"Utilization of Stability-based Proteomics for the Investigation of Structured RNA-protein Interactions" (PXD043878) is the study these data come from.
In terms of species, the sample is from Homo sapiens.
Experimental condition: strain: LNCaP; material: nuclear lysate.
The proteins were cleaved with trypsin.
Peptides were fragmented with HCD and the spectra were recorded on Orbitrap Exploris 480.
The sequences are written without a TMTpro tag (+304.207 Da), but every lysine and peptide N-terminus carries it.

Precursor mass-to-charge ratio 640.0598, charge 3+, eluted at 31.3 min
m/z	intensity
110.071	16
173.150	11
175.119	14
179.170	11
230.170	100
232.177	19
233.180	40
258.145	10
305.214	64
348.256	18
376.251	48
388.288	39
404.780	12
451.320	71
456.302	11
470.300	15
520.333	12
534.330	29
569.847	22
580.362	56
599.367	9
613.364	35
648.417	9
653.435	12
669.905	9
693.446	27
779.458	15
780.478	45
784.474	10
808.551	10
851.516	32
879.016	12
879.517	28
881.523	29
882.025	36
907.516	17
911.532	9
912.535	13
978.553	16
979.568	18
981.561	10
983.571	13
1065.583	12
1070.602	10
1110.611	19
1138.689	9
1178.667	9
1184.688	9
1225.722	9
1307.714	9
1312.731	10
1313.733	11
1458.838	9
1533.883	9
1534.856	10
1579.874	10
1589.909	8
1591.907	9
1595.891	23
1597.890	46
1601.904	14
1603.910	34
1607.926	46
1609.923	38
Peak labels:
ion	m/z
y1+ +K	451.320
y2+ +E	580.362
y3+ +I	693.446
y4+ +S	780.478
y5+ +A	851.516
y6+ +Q	979.568
y7+ +M	1110.611
b1+ +A	376.251
b2+ +K	808.551
b2++	404.780
b3++ +M	470.300
b4++ +Q	534.330
b5+ +A	1138.689
b5++	569.847
b6+ +S	1225.722
b6++	613.364
b7++ +I	669.905
a1+	348.256
whole tag	305.214
Ranked matches:
- AKMQASIEK, 0.99
Precursor mass error: +1.9 ppm
Explained intensity: 39%
Bond coverage: 8 of 8
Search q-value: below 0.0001
Protein: Nucleophosmin (NPM1, P06748)
Taxon: Homo sapiens